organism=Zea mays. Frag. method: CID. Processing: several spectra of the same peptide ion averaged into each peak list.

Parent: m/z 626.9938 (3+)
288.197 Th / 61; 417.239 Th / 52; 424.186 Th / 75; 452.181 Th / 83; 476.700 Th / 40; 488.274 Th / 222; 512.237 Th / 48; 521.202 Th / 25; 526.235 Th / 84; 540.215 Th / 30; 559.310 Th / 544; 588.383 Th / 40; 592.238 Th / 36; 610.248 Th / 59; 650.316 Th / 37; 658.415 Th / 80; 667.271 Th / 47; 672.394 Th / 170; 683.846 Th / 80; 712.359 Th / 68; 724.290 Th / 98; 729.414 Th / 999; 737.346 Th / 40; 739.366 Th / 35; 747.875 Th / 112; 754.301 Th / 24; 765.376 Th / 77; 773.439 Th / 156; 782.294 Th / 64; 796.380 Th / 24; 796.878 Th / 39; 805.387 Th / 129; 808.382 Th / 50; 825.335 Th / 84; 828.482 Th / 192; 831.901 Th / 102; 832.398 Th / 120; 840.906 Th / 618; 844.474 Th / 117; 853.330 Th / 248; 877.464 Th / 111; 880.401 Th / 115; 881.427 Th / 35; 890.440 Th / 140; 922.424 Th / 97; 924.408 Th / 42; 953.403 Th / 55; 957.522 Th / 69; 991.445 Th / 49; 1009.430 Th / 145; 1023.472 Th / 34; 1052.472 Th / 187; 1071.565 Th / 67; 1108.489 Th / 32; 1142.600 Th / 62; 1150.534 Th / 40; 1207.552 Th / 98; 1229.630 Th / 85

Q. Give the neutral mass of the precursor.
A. 1877.960 Da, obtained as 3 × (m/z − 1.00728).

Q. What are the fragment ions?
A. y7 = 729.414 | y17(2+) = 840.906 | y5 = 559.310 | y4 = 488.274 | y8 = 828.482 | y6 = 672.394 | y18(2+) = 890.440 | y16(2+) = 805.387 | y17-17(2+) = 832.398 | y15(2+) = 747.875 | y17-18(2+) = 831.901 | b13 = 1207.552 | b10 = 922.424 | y12 = 1229.630 | b11(2+) = 526.235 | y13(2+) = 683.846 | y9 = 957.522 | y14(2+) = 712.359 | y10 = 1071.565 | y11 = 1142.600 | y2 = 288.197 | y3 = 417.239 | b9 = 808.382 | b8 = 737.346 | b12 = 1150.534 | y16-17(2+) = 796.878 | b7 = 650.316 | y18-18(2+) = 881.427 | y15-17(2+) = 739.366 | b17(2+) = 796.380

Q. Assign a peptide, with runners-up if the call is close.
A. VVADAGHSANEVGIAAELR
Assignment confidence: very strong, 99%

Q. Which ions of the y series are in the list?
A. y2, y3, y4, y5, y6, y7, y8, y9, y10, y11, y12, y13, y14, y15, y16, y17 and y18.

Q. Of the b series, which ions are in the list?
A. b7, b8, b9, b10, b11, b12, b13 and b17.